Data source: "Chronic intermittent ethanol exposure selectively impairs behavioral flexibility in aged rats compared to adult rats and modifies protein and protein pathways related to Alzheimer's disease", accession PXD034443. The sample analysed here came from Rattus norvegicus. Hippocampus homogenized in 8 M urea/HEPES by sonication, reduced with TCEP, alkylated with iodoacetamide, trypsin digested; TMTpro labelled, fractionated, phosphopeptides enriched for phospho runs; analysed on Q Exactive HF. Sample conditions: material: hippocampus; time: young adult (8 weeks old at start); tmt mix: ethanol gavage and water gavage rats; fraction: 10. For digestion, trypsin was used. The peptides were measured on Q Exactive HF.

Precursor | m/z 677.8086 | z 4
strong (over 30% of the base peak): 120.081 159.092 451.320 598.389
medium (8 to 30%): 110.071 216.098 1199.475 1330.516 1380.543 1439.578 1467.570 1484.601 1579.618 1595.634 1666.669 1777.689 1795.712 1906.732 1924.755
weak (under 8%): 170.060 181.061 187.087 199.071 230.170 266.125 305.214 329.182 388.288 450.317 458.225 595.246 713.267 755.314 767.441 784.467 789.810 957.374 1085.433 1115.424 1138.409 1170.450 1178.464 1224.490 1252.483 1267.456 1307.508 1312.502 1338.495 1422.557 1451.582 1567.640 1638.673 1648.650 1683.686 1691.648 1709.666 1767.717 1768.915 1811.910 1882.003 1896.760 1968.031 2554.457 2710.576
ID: SQLEC(+57.02)HSDQNMHQAEEWFK(+304.21)
Assignment confidence: 0.99
Formula: C109[13C]7H171N31[15N]2O38S2; Explained intensity: 81%; From protein: Neurofilament medium polypeptide (Nefm, P12839); Location: 274-292; Taxon: Rattus norvegicus; Order not shown by the fragments: S1-Q2, C5-H6, S7-D8
Matched peaks:
immonium H: 110.071
immonium F: 120.081
immonium W: 159.092
b2-NH3: 199.071
b2: 216.098
int(HQ): 266.125
tag ion: 305.214
b3: 329.182
y1: 451.320
b4: 458.225
y2: 598.389
b6: 755.314
y3-NH3: 767.441
y3: 784.467
b13-NH3++: 789.810
b8: 957.374
b9: 1085.433
b10: 1199.475
b11-H2O: 1312.502
b11: 1330.516
a12: 1439.578
b12: 1467.570
a13: 1567.640
b13: 1595.634
a14: 1638.673
b14-H2O: 1648.650
b14: 1666.669
a15: 1767.717
b15-H2O: 1777.689
b15: 1795.712
a16: 1896.760
b16-H2O: 1906.732
b16: 1924.755